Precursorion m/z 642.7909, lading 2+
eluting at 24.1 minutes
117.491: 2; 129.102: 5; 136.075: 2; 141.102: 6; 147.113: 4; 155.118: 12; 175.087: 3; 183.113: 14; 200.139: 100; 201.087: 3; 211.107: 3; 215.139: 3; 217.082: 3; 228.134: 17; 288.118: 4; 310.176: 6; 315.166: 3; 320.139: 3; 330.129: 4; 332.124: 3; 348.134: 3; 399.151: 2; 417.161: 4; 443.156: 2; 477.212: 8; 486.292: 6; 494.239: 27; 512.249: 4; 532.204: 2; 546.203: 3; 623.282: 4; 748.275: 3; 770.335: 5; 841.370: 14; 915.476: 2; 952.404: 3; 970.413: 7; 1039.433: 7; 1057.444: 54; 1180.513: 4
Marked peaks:
m/z 129.102: y1-H2O+
m/z 136.075: immonium Y
m/z 147.113: y1+
m/z 200.139: a2+
m/z 201.087: int. EA
m/z 211.107: b2-NH3+
m/z 217.082: int. SE
m/z 228.134: b2+
m/z 288.118: int. SEA
m/z 310.176: y2+
m/z 315.166: b3+
m/z 330.129: int. EAE
m/z 332.124: int. EW[+15.9949]
m/z 417.161: int. SEAE
m/z 494.239: y3-H2O+
m/z 512.249: y3+
m/z 532.204: int. AEEW[+15.9949]
m/z 623.282: y4-H2O+
m/z 770.335: y5+
m/z 841.370: y6+
m/z 952.404: y7-H2O+
m/z 970.413: y7+
m/z 1039.433: y8-H2O+
m/z 1057.444: y8+
Matches:
  NISEAEEW[+15.9949]YK, highly likely, 90%
Monoisotopic mass: 1283.5670 Da
Precursor mass error: +0.2 ppm
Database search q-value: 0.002
From protein: Desmin (DES, P17661)
Precursor neutral mass: 1283.567 Da

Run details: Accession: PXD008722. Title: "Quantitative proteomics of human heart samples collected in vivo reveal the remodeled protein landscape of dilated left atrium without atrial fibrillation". This one is from Homo sapiens. Recorded for this sample: material: right atrium biopsy; clinical group: mitral valve regurgitation; fraction: 8. Digestion protease: trypsin. MS instrument: Q Exactive | fragmentation: HCD.